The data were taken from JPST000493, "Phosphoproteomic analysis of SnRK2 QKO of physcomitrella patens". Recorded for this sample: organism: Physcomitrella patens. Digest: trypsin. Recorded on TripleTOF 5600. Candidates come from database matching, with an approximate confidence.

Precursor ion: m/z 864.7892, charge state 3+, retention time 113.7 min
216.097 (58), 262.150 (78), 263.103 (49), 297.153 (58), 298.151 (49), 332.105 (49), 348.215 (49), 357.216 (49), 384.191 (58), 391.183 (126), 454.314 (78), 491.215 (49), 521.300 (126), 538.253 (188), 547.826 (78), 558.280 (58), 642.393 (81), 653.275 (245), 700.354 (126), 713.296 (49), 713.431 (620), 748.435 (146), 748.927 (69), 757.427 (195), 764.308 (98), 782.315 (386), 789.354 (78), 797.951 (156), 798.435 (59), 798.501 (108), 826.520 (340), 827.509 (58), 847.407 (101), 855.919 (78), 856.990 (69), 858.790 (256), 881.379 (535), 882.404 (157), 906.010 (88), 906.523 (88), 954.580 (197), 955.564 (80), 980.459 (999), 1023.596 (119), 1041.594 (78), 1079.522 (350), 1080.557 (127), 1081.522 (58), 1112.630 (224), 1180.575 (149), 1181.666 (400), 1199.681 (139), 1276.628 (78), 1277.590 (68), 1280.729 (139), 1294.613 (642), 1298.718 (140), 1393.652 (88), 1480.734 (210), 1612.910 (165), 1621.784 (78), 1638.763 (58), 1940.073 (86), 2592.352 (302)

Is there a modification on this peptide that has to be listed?
No, there is none to report.

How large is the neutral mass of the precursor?
Evaluating 3 × (m/z − 1.00728) gives 2591.346 Da.

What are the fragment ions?
391.183	y3 +EDK
538.253	y4 +F
653.275	y5 +D
782.315	y6 +E
881.379	y7 +V
980.459	y8 +V
1079.522	y9 +V
1180.575	y10 +T
1294.613	y11 +N
1480.734	y13 +SV
1638.763	y15 +SA
454.314	b4
642.393	b6 +ST
713.431	b7 +A
357.216	b7++
826.520	b8 +L
954.580	b9 +Q
1041.594	b10 +S
521.300	b10++
1112.630	b11 +A
1199.681	b12 +S
1298.718	b13 +V
757.427	b15++ +NT
1612.910	b16 +V
906.010	b18++ +VV
1940.073	b19 +E
764.308	y6-H2O
1276.628	y11-H2O
1277.590	y11-NH3
1621.784	y15-NH3
348.215	b7-H2O++
1023.596	b10-H2O
547.826	b11-H2O++
1181.666	b12-H2O
1280.729	b13-H2O
797.951	b16-H2O++
798.435	b16-NH3++
858.790	precursor-H2O+++
2592.352	precursor
216.097	internal QS
263.103	internal DF
491.215	internal VEDF

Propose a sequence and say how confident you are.
RLAISTALQSASVNTVVVEDFEDK (almost certain)

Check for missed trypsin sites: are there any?
1, namely after R1.